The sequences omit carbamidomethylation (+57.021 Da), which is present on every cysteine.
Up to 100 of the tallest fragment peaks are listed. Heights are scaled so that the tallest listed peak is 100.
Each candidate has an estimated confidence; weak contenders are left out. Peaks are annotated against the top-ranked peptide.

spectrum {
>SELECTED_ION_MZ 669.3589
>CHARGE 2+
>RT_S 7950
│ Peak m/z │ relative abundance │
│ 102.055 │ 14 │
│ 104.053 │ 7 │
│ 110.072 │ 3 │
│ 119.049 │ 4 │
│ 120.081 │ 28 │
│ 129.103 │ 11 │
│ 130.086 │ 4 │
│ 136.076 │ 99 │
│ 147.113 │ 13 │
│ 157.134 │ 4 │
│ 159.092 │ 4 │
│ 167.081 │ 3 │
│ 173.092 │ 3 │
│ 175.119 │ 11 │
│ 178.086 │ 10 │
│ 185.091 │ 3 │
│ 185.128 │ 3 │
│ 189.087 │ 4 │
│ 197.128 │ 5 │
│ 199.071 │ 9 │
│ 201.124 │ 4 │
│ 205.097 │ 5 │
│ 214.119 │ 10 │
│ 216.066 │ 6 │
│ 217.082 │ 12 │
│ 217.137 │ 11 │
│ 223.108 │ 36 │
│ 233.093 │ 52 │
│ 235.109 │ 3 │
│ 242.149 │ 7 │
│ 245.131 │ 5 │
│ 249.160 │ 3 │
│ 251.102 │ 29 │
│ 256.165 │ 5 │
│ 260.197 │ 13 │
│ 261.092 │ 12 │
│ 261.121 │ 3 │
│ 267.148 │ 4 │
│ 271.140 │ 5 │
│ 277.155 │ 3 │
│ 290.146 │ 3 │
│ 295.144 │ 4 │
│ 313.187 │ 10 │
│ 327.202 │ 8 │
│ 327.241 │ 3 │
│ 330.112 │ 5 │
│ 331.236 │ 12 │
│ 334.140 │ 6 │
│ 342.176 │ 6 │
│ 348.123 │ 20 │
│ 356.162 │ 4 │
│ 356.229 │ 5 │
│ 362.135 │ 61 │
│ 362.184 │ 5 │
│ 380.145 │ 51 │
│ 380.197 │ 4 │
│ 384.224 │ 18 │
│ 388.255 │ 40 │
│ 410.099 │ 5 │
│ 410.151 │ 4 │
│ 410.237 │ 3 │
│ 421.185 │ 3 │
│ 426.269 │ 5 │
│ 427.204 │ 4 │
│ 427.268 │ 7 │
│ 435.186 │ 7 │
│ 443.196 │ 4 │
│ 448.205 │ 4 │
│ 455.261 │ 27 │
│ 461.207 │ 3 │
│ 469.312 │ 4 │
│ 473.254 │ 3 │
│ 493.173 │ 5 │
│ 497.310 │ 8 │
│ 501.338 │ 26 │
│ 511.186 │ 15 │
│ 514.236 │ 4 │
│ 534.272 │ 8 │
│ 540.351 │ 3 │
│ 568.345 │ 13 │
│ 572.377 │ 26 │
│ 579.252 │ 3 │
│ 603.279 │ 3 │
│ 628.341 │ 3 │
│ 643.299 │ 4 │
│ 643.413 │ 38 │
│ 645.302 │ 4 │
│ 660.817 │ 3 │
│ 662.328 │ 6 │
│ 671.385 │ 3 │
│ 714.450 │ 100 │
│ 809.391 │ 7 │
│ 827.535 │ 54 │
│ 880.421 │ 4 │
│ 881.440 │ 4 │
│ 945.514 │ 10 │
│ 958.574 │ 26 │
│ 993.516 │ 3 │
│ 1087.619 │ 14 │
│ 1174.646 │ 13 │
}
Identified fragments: 147.113 [y1], 260.197 [y2], 331.236 [y3], 388.255 [y4], 501.338 [y5], 572.377 [y6], 643.413 [y7], 714.450 [y8], 827.535 [y9], 958.574 [y10], 1087.619 [y11], 1174.646 [y12], 251.102 [b2], 380.145 [b3], 511.186 [b4], 129.103 [y1-H2O], 130.086 [y1-NH3], 233.093 [b2-H2O], 362.135 [b3-H2O], 493.173 [b4-H2O], 223.108 [a2], 157.134 [internal IA-CO], 185.128 [internal IA], 189.087 [internal SE-CO], 199.071 [internal SE-H2O], 214.119 [internal AAA], 217.082 [internal SE], 217.137 [internal MI-CO], 242.149 [internal ALG], 245.131 [internal MI], 256.165 [internal IAA], 261.092 [internal EM], 313.187 [internal AALG], 327.202 [internal IAAA], 330.112 [internal SEM-H2O], 348.123 [internal SEM], 461.207 [internal SEMI], 102.055 [Imm-E], 104.053 [Imm-M], 136.076 [Imm-Y]
Call: YSEMIAAALGALK, very strong
Modified residues: none | Precursor mass error: -2.1 ppm | Measured neutral mass: 1336.703 Da | Residues whose order the peaks leave open: none

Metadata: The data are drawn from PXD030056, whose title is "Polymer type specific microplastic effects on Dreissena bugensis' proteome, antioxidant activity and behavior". Derived from Dreissena rostriformis bugensis. Conditions of this sample: material: digestive gland. The digestion used trypsin. The spectra were recorded on Q Exactive HF-X.